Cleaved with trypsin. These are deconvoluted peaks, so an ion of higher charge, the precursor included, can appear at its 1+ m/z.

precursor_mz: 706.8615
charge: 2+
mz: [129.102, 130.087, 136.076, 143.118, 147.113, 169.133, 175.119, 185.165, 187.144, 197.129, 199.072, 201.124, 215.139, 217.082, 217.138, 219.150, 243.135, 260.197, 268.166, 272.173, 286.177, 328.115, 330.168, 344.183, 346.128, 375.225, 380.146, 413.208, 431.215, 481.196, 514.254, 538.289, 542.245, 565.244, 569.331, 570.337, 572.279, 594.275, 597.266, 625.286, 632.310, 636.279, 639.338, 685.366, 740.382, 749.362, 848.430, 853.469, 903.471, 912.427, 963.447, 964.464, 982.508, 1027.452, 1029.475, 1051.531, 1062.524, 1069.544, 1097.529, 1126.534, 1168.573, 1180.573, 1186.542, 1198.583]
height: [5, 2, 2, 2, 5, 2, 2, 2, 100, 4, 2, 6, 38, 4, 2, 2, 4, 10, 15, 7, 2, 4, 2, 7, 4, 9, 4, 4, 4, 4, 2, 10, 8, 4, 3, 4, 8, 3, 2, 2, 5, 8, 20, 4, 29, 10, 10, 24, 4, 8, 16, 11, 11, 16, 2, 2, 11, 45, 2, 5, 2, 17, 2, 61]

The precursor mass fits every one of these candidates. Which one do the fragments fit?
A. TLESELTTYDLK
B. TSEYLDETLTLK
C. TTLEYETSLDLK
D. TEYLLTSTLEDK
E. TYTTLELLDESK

It's A: TLESELTTYDLK. Match counts for b and y ions: 13 for A, 4 for B, 4 for C, 1 for D and 1 for E.

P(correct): 99%
Fragment annotation:
129.102: y1-H2O
130.087: y1-NH3
136.076: Imm-Y
147.113: y1
187.144: a2
197.129: b2-H2O
199.072: internal ES-H2O
215.139: b2
217.082: internal ES
243.135: internal LE
260.197: y2
328.115: internal ESE-H2O
330.168: internal LES
344.183: b3
346.128: internal ESE
375.225: y3
380.146: internal TYD
413.208: b4-H2O
431.215: b4
481.196: internal TTYD
538.289: y4
542.245: b5-H2O
639.338: y5
740.382: y6
853.469: y7
982.508: y8
1051.531: y9-H2O
1069.544: y9
1180.573: y10-H2O
1198.583: y10